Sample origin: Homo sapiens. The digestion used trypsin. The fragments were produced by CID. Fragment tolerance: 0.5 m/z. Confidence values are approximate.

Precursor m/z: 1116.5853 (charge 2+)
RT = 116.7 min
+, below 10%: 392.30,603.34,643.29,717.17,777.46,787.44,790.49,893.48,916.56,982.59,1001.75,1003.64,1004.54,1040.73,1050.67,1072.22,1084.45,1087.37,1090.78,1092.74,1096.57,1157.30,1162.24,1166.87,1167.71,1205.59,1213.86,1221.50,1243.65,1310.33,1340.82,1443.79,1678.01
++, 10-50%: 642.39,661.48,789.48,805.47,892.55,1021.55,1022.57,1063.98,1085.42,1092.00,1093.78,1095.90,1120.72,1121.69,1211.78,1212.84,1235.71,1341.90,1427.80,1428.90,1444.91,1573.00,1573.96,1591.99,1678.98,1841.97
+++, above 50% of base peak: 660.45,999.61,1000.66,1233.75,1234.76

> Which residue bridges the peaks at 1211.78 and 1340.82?
Difference 129.04, in line with glutamate (E) (residue mass 129.04).

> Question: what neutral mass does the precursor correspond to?
2231.156 Da, found by subtracting 1.00728 from the m/z and multiplying the difference by 2.

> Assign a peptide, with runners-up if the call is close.
(+304.21)-SYSYSEVLPIEGPPSFR
Estimated confidence: 0.99

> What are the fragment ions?
b1 at 392.30; y5 at 603.34; b3 at 642.39; b3 M+1 at 643.29; y6 at 660.45; y6 M+1 at 661.48; a4 at 777.46; b4-H2O at 787.44; y7 at 789.48; y7 M+1 at 790.49; b4 at 805.47; b5 at 892.55; b5 M+1 at 893.48; y9-NH3 at 982.59; y9 at 999.61; b6-H2O at 1003.64; b6 at 1021.55; b6 M+1 at 1022.57; a7 at 1092.74; b7 at 1120.72; y11 at 1211.78; b8 at 1233.75; y12 at 1340.82; y13 at 1427.80; b10 at 1443.79; b11 at 1573.00; y15 at 1678.01

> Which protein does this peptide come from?
RAB6A-GEF complex partner protein 2 (RGP1, Q92546), residues 112 to 128.

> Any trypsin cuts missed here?
No, none.

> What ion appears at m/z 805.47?
m/z 805.47 is identified as b4, representing the first 4 residues (SYSY), charge 1+.

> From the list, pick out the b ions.
b1, b3, b4, b5, b6, b7, b8, b10 and b11.